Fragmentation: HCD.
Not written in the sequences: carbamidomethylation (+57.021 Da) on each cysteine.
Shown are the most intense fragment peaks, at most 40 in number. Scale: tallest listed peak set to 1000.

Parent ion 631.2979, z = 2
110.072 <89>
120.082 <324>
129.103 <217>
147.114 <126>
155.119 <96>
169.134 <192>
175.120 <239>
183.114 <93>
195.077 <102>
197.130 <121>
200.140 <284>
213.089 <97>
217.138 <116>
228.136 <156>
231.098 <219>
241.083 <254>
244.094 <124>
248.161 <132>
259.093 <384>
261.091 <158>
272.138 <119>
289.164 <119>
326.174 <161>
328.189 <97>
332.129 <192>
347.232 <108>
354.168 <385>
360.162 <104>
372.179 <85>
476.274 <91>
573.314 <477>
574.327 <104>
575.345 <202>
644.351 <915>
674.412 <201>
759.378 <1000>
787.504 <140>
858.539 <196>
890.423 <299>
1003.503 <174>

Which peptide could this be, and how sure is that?
1. EELMDAGNINR (prob. 0.99)

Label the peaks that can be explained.
mz,ion
175.120,y1
200.140,internal NI-CO
228.136,internal NI
231.098,a2
241.083,b2-H2O
244.094,internal DAG
259.093,b2
272.138,y2-NH3
289.164,y2
354.168,b3-H2O
360.162,internal LMD
372.179,b3
573.314,y5
644.351,y6
759.378,y7
890.423,y8
1003.503,y9